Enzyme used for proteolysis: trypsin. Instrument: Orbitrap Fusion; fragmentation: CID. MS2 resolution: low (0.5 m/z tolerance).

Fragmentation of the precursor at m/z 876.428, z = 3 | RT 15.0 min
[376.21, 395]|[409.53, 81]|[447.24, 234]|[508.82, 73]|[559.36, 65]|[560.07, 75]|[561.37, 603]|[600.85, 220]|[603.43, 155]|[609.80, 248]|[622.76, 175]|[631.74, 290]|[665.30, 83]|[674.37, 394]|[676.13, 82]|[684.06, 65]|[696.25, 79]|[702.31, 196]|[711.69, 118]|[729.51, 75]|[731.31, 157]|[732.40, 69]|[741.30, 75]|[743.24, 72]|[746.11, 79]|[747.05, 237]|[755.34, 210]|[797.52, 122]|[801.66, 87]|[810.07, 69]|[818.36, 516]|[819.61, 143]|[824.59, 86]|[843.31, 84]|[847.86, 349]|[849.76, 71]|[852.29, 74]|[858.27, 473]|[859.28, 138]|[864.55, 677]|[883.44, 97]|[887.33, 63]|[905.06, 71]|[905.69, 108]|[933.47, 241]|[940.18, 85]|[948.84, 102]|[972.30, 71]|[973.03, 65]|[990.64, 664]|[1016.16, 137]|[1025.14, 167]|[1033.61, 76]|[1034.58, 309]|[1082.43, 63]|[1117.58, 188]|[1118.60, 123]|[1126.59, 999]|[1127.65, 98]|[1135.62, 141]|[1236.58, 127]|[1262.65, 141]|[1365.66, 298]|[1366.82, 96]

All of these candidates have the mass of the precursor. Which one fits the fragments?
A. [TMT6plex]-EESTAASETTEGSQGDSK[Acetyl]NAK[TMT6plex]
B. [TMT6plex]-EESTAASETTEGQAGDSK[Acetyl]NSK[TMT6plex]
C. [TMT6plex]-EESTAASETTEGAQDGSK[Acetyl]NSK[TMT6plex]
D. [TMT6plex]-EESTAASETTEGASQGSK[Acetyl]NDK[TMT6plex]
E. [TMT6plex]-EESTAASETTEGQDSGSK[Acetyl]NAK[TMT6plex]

Answer: A
b and y ion matches: 24 for A, 15 for B, 15 for C, 15 for D and 20 for E.

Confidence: very high, 99%
Annotation:
| m/z | ion |
|---|---|
| 376.21 | y1 |
| 447.24 | y2 |
| 560.07 | y8++ |
| 561.37 | y3 |
| 603.43 | y9++ |
| 609.80 | b10-H2O++ |
| 631.74 | y10++ |
| 674.37 | b11-H2O++ |
| 676.13 | b4 |
| 696.25 | y11++ |
| 711.69 | b12++ |
| 731.31 | y4 |
| 732.40 | y4 isotope |
| 747.05 | y12++ |
| 755.34 | b13++ |
| 797.52 | y13++ |
| 818.36 | y5 or b6 |
| 847.86 | b15++ |
| 887.33 | b7-H2O |
| 905.69 | y15++ or b16++ |
| 933.47 | y6 |
| 948.84 | b17++ |
| 990.64 | y7 |
| 1025.14 | b18-H2O++ |
| 1117.58 | b20-H2O++ or b9-H2O |
| 1126.59 | b20++ |
| 1236.58 | b10 |
| 1262.65 | y10 |
| 1365.66 | b11 |
| 1366.82 | b11 isotope |